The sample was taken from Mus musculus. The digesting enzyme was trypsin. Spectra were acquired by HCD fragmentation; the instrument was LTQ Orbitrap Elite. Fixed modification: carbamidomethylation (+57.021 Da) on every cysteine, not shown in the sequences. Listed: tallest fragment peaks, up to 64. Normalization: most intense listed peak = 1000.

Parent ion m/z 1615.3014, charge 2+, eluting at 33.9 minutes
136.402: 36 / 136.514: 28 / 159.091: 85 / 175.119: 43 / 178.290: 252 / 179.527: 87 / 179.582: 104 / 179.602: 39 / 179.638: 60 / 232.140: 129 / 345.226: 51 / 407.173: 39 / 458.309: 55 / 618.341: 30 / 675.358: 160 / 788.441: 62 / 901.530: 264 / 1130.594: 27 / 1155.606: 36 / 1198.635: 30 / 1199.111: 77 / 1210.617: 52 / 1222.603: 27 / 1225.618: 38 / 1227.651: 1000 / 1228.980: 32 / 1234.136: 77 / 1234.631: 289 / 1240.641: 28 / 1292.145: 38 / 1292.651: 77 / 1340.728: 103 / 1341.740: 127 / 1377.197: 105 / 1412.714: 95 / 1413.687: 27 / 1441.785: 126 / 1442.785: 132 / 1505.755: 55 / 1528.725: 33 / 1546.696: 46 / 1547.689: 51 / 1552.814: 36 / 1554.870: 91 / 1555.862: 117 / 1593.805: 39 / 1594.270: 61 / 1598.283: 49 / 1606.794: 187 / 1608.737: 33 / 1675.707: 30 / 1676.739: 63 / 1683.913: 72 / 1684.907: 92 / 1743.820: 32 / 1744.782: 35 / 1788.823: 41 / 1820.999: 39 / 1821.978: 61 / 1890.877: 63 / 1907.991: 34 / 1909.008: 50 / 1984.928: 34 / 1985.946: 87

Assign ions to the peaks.
  1227.651 y11
  901.530 y8
  1606.794 prec-NH3 2+
  675.358 y6
  1442.785 y13 isotope
  232.140 y2
  1341.740 y12 isotope
  1441.785 y13
  1555.862 y14 isotope
  1340.728 y12
  1684.907 y15 isotope
  1554.870 y14
  1985.946 b19-NH3
  159.091 immonium W
  1234.136 y23 2+
  1683.913 y15
  788.441 y7
  458.309 y4
  1210.617 y11-NH3
  1547.689 b15 isotope
  345.226 y3
  1909.008 y17 isotope
  1546.696 b15
  175.119 y1
  1788.823 b17
  407.173 b3
  1225.618 y23-NH3 2+
  1984.928 b19-H2O
  1907.991 y17
  1198.635 y22 2+
  618.341 y5
  1130.594 y10

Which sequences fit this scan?
1) GYWAGLDASAQTTSHELTIPNDLIGCIIGR 99%

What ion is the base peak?
m/z 1227.651: y11, the last 11 residues (PNDLIGCIIGR), charge 1+.

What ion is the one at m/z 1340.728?
m/z 1340.728, ion y12, the last 12 residues (IPNDLIGCIIGR), charge 1+.